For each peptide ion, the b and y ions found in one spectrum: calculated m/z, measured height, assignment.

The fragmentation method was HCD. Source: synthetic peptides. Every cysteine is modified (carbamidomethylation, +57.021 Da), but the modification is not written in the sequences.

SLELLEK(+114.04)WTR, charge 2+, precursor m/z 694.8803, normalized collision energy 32
175.12 : 27.00 y1
201.12 : 58.98 b2
276.17 : 14.00 y2
330.17 : 64.99 b3
443.25 : 26.00 b4
462.25 : 18.01 y3
530.30 : 10.00 y7^2
594.82 : 8.00 y8^2
704.38 : 39.99 y4
833.43 : 91.02 y5
946.51 : 100.00 y6
1059.59 : 66.99 y7
1188.64 : 52.00 y8

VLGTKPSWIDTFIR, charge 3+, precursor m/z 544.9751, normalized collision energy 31
175.12 : 14.00 y1
213.16 : 21.00 b2
288.20 : 5.00 y2
435.27 : 8.00 y3
536.32 : 28.00 y4
567.80 : 7.00 y9^2
631.85 : 16.00 y10^2
651.35 : 52.00 y5
682.37 : 1.00 y11^2
710.88 : 37.99 y12^2
764.43 : 14.00 y6
767.42 : 26.00 y13^2
869.49 : 11.00 b8
950.51 : 8.00 y7
1037.54 : 11.00 y8
1134.59 : 100.00 y9

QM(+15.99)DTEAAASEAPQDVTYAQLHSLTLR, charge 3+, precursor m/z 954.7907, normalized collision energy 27
175.12 : 8.23 y1
276.10 : 10.59 b2
288.20 : 4.71 y2
363.72 : 3.53 y6^2
389.25 : 7.06 y3
391.13 : 2.35 b3
420.26 : 2.35 y7^2
484.29 : 2.35 y8^2
492.18 : 4.71 b4
502.33 : 5.88 y4
519.81 : 3.53 y9^2
589.37 : 20.00 y5
601.34 : 5.88 y10^2
621.22 : 5.88 b5
651.86 : 10.59 y11^2
692.26 : 8.23 b6
701.40 : 7.06 y12^2
726.43 : 23.54 y6
758.91 : 4.71 y13^2
763.29 : 9.41 b7
834.33 : 5.88 b8
839.51 : 11.77 y7
871.47 : 100.00 y15^2
906.98 : 42.36 y16^2
967.57 : 16.47 y8
971.51 : 20.00 y17^2
1015.02 : 51.76 y18^2
1038.61 : 21.18 y9
1050.54 : 56.49 y19^2
1086.06 : 43.53 y20^2
1137.50 : 1.18 b21^2
1186.10 : 12.94 y22^2
1201.67 : 15.30 y10
1236.62 : 5.88 y23^2
1294.14 : 12.94 y24^2
1302.72 : 29.42 y11
1401.78 : 5.88 y12
1516.81 : 7.06 y13
1644.87 : 2.35 y14
1741.92 : 16.47 y15

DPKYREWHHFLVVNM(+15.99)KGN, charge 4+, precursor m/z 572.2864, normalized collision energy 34
133.06 : 100.00 y1
190.08 : 7.00 y2
213.09 : 13.00 b2
290.13 : 5.00 y5^2
318.18 : 46.00 y3
339.67 : 10.00 y6^2
341.18 : 1.00 b3
389.20 : 2.00 y7^2
417.20 : 21.00 b9^3
465.21 : 22.00 y4
466.22 : 40.99 b10^3
503.92 : 18.99 b11^3
504.25 : 18.01 b4
536.94 : 3.00 b12^3
556.77 : 28.00 b8^2
569.96 : 4.00 b13^3
579.26 : 60.99 y5
625.30 : 58.98 b9^2
649.32 : 9.00 y15^3
678.32 : 34.01 y6
692.02 : 2.00 y16^3
724.37 : 3.00 y17^3
755.37 : 22.00 b11^2
777.39 : 16.00 y7
804.91 : 10.00 b12^2
854.44 : 5.00 b13^2
890.48 : 5.00 y8
1112.53 : 6.00 b8